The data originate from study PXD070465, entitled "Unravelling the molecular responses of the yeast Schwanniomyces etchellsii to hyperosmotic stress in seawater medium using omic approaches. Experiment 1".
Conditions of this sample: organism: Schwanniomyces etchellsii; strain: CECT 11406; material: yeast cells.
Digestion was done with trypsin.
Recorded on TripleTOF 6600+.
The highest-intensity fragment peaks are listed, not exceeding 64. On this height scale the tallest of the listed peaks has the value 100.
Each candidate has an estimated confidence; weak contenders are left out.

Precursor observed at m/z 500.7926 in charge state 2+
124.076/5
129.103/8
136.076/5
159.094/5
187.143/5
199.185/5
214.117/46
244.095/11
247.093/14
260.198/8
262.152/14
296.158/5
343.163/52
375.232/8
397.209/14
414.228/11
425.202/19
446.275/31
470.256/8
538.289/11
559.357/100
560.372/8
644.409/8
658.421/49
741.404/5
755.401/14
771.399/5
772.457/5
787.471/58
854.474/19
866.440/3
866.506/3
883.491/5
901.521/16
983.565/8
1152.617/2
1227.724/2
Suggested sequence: VNEVLALSR
Reliability: confident
Also possible: nothing close
Chemical formula: C43H77N13O14; Monoisotopic mass: 999.5713 Da; Precursor error: -0.6 ppm; Matched intensity: 70%; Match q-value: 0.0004; Precursor neutral mass: 999.571 Da; Order not shown by the fragments: S8-R9
Ion assignments:
559.36	y_5
787.47	y_7
343.16	b_3
658.42	y_6
214.12	b_2
446.28	y_4
425.20	b_4-NH3
901.52	y_8
262.15	y_2
244.10	int. NE
538.29	b_5-NH3
375.23	y_3
883.49	y_8-H2O